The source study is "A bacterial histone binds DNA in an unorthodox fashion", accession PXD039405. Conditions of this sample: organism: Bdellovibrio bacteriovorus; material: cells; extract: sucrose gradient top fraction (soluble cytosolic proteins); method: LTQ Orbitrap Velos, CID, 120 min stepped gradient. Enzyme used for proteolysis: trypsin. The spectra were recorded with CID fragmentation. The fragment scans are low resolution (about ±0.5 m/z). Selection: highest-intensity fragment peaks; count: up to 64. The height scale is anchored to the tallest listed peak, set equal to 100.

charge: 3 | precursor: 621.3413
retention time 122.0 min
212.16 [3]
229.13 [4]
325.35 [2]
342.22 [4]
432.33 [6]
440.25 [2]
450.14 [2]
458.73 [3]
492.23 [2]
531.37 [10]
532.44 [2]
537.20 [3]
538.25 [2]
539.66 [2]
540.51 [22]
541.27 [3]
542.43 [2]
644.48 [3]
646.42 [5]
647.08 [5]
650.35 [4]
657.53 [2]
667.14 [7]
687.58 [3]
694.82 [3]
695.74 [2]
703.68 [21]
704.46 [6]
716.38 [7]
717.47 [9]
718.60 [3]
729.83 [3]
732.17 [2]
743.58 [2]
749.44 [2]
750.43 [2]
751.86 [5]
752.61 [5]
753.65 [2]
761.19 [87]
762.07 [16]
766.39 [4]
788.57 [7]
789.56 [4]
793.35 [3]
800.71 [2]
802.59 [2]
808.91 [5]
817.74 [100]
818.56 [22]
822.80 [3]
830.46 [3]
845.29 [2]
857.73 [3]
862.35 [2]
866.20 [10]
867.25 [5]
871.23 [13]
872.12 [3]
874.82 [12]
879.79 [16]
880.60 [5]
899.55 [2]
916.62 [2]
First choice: NNLDNLVYQTEK(cam)LIK
How sure: weak
Not ruled out: NNLDNLVYQTEKLIK(cam) (very weak)
Neutral mass: 1861.002 Da
Interpreted peaks, assuming the first: 687.58 (y_5), 788.57 (y_6), 916.62 (y_7), 458.73 (y_7(2+)), 540.51 (y_8(2+)), 646.42 (y_10(2+)), 703.68 (y_11(2+)), 761.19 (y_12(2+)), 817.74 (y_13(2+)), 874.82 (y_14(2+)), 229.13 (b_2), 342.22 (b_3), 531.37 (y_8-18(2+)), 789.56 (y_6 iso1)